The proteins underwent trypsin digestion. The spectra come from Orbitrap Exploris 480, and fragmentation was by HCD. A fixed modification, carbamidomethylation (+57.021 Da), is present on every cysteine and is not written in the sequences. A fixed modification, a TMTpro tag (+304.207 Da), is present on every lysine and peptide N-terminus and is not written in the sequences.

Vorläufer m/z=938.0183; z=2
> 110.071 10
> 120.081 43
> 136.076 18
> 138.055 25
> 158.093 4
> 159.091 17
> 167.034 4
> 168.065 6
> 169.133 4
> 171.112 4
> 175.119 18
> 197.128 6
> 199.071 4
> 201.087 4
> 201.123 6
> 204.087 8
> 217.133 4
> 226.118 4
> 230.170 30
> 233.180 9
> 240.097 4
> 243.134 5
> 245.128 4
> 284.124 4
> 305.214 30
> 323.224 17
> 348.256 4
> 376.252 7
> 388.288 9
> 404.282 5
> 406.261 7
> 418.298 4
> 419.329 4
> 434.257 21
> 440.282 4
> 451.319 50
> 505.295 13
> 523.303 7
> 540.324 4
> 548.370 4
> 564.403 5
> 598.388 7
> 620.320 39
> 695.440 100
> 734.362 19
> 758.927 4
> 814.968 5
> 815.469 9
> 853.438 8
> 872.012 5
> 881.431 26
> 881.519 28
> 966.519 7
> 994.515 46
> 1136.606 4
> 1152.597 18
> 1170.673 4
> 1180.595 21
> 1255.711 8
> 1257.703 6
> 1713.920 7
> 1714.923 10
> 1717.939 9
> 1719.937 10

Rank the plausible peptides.
EAN[Deamidated]NFLWPFK, near certain

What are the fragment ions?
y3 695.440; y1 451.319; b6 994.515; imm. F 120.081; b3 620.320; tag ion 305.214; y4 881.519; b5 881.431; b7 1180.595; b1 434.257; b4 734.362; a7 1152.597; imm. W 159.091; b2 505.295; a5 853.438; y7 1255.711; a1 406.261; y2 598.388; a6 966.519; int. PF 245.128; int. PF-28 217.133

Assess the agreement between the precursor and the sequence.
The m/z should be 938.0185 in theory, so the error is -0.2 ppm.